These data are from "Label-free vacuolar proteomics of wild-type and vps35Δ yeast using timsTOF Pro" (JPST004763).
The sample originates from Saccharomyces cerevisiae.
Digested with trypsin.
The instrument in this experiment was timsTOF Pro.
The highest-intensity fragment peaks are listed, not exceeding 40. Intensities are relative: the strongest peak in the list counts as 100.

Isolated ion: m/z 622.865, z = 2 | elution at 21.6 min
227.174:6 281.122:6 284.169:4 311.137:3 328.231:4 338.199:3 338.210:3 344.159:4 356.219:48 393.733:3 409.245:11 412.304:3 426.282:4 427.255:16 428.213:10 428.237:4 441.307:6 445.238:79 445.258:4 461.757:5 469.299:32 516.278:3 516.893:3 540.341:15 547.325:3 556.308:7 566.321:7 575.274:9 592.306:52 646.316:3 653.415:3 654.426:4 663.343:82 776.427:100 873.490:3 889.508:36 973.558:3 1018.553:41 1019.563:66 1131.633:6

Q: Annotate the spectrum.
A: 445.238 is y4, 592.306 is y5, 663.343 is y6, 776.427 is y7, 889.508 is y8, 445.258 is y8++, 1018.553 is y9, 1131.633 is y10, 566.321 is y10++, 227.174 is b2, 356.219 is b3, 469.299 is b4, 653.415 is b6, 428.213 is y4-NH3, 575.274 is y5-NH3, 646.316 is y6-NH3, 441.307 is a4, 427.255 is internal EIIA

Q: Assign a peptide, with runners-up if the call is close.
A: ILEIIAFPSNK
Match confidence: 0.99
Next best: none close